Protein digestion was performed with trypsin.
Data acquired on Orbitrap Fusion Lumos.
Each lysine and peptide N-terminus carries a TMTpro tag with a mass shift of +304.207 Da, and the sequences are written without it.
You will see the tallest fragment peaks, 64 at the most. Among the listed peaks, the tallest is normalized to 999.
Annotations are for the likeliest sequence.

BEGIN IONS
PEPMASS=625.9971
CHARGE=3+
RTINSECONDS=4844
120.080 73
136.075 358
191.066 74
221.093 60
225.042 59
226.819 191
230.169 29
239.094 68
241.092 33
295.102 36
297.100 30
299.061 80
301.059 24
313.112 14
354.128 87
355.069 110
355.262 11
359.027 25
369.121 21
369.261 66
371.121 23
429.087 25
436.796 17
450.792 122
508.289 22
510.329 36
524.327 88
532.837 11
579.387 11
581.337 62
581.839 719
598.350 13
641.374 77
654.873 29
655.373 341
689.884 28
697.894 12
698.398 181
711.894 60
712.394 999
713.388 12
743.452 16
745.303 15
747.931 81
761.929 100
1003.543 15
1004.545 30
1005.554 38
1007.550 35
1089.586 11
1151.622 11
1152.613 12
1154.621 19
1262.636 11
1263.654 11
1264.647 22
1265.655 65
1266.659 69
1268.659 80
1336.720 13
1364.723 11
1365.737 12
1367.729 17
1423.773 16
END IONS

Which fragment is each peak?
191.066 y2 +GD, 354.128 y3 +Y, 369.261 b1^2+ +K, 450.792 b2^2+ +Y, 524.327 b3^2+ +F, 581.839 b4^2+ +D, 655.373 b5^2+ +F, 1423.773 b6 +N, 712.394 b6^2+, 761.929 b7^2+ +V, 221.093 int YG, 120.080 immonium F, 136.075 immonium Y

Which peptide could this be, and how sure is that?
KYFDFNVYGD
Match probability: 0.99

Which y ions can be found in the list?
y2 and y3.

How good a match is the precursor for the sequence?
The mass error is -0.3 ppm, as the calculated m/z is 625.9973.

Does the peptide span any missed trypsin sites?
Yes, 1: after K1.